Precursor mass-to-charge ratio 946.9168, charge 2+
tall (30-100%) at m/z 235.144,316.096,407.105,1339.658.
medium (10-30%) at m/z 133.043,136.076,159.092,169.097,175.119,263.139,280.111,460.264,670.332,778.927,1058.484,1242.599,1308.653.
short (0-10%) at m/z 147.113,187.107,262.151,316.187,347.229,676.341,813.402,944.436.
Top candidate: MDC(cam)FPALNMHTDWVR [very strong]
PTMs: carbamidomethylation on C3
Molecular formula: C82H121N23O23S3
Monoisotopic mass: 1891.8168 Da
Mass error: +1.2 ppm
Explained intensity: 60%
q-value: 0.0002
From protein: Protein SEC13 isogeny (KK1_025907, A0A151SBH2)
Species: Cajanus cajan
Neutral mass: 1891.819 Da
Ions assigned:
y11: 1339.658
b3: 407.105
y3: 460.264
immonium C(cam): 133.043
y1: 175.119
int(PA): 169.097
y10: 1242.599
immonium W: 159.092
y8: 1058.484
y11++: 670.332
y6: 813.402
y7: 944.436
y5: 676.341

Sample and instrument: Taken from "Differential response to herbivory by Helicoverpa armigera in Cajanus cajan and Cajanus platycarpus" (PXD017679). The sample was taken from Cajanus cajan. Recorded for this sample: material: leaf. The protease used was trypsin. Instrument = Q Exactive HF.